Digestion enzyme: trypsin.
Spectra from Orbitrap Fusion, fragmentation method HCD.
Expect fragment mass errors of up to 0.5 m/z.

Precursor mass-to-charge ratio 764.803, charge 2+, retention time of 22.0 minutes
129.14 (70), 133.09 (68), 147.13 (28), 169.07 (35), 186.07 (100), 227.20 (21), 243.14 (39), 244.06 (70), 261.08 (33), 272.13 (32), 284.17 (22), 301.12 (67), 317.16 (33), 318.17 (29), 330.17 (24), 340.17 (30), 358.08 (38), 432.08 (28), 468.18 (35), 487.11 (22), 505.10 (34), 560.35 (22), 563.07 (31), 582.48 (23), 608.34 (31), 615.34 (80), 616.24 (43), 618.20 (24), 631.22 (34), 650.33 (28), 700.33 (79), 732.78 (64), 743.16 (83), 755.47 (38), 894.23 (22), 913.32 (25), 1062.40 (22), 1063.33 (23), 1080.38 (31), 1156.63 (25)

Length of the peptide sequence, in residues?
Its length is 15 residues.

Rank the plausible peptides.
GAAGTQYDDSNMGQN, probability 99%

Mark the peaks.
- 129.14: b2
- 133.09: y1
- 243.14: y2-H2O
- 261.08: y2
- 330.17: a5
- 340.17: b5-H2O
- 358.08: b5
- 432.08: y4-NH3
- 468.18: b6-H2O
- 563.07: y5
- 631.22: b7-H2O
- 650.33: y6
- 755.47: precursor-H2O++
- 1062.40: b11-H2O
- 1063.33: b11-NH3
- 1080.38: b11